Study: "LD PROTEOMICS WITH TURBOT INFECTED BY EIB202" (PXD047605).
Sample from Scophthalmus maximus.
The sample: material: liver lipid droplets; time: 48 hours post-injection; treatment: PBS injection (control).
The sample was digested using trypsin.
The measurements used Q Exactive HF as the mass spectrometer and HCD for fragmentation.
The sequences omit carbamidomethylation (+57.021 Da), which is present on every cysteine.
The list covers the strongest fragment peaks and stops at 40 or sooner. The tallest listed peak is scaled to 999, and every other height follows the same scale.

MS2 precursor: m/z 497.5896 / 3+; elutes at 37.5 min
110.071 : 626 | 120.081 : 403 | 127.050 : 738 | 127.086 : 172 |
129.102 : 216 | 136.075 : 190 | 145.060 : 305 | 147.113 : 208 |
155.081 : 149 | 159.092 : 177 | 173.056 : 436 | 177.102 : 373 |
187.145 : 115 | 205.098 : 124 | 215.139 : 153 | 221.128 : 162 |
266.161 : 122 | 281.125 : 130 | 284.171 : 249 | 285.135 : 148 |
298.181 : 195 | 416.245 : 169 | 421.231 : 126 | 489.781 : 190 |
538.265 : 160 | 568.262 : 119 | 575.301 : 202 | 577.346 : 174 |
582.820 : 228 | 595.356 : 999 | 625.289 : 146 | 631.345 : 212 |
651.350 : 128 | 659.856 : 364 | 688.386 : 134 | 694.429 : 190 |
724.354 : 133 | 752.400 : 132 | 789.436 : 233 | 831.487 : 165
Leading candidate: GDGPWFHVPTIHK [99%]
Mods: none; Calculated monoisotopic mass: 1489.7466 Da; Bonds covered: 9 of 12; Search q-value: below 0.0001; Neutral mass: 1489.747 Da; Residues whose order the peaks leave open: G1-D2, P9-I11
Annotation: y1 147.113 | y2 284.171 | y5 595.356 | y5^2 298.181 | y6 694.429 | y7 831.487 | y7^2 416.245 | y8^2 489.781 | y9^2 582.820 | y10^2 631.345 | y10^3 421.231 | y11^2 659.856 | b2 173.056 | y1-H2O 129.102 | y2-H2O 266.161 | y5-H2O 577.346 | a2 145.060 | internal GP-CO 127.086 | internal GP 155.081 | internal TI-CO 187.145 | internal TI 215.139 | internal FH 285.135 | H immonium 110.071 | F immonium 120.081 | W immonium 159.092